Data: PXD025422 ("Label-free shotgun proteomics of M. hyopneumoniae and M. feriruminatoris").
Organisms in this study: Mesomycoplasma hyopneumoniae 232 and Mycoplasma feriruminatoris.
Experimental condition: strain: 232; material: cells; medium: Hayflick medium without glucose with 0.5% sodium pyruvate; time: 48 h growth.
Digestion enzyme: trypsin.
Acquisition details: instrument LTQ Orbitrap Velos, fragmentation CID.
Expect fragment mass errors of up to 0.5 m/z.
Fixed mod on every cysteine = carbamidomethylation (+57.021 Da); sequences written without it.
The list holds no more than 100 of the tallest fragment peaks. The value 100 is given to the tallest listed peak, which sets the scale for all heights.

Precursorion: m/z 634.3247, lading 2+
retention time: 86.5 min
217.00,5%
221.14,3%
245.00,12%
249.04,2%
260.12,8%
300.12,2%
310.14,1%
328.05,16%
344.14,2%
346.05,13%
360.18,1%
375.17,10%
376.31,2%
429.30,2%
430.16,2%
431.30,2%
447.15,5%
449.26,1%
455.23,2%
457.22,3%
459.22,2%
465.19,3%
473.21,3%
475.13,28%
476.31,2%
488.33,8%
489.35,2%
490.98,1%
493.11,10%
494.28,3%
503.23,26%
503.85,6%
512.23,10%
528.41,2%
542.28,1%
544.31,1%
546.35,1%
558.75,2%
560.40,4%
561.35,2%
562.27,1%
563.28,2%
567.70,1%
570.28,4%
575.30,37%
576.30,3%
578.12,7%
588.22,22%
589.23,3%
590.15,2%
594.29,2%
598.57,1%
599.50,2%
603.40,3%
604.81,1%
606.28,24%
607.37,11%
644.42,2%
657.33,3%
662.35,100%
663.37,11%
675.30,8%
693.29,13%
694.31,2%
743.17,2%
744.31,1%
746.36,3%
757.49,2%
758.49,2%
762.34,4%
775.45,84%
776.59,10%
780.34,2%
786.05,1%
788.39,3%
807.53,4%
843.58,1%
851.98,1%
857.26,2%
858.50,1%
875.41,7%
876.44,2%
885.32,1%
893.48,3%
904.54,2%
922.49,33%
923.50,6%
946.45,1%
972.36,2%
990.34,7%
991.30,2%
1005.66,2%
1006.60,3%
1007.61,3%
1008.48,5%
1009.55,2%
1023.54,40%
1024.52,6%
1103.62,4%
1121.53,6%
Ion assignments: 217.00 a2 | 245.00 b2 | 260.12 y2 | 328.05 b3-18 | 346.05 b3 | 375.17 y3 | 376.31 y3 13C | 465.19 a4 | 475.13 b4-18 | 476.31 b4-18 13C | 488.33 y4 | 489.35 y4 13C | 493.11 b4 | 494.28 b4 13C | 503.23 y9-18(2+) | 512.23 y9(2+) | 575.30 y5 | 576.30 y5 13C | 588.22 b5-18 | 589.23 b5-18 13C | 606.28 b5 | 607.37 b5 13C | 644.42 y6-18 | 662.35 y6 | 663.37 y6 13C | 675.30 b6-18 | 693.29 b6 | 694.31 b6 13C | 762.34 b7-18 | 775.45 y7 | 776.59 y7 13C | 875.41 b8-18 | 876.44 b8-18 13C | 893.48 b8 | 904.54 y8-18 | 922.49 y8 | 923.50 y8 13C | 990.34 b9-18 | 991.30 b9-18 13C | 1006.60 y9-17 | 1008.48 b9 | 1009.55 b9 13C | 1023.54 y9 | 1024.52 y9 13C | 1103.62 b10-18 | 1121.53 b10
Shortlist:
  DETFLSSIDLK, 99%
PTMs: none | Theoretical neutral mass: 1266.6343 Da | Precursor error: +0.4 ppm | Share of listed intensity explained: 84% | Backbone bonds with an ion: 9 of 10 | Protein match: Uncharacterized protein (mhp493, Q600G2) | Residues: 295-305 | Protein's organism: Mesomycoplasma hyopneumoniae | Measured neutral mass: 1266.635 Da | Residues whose order the peaks leave open: D1-E2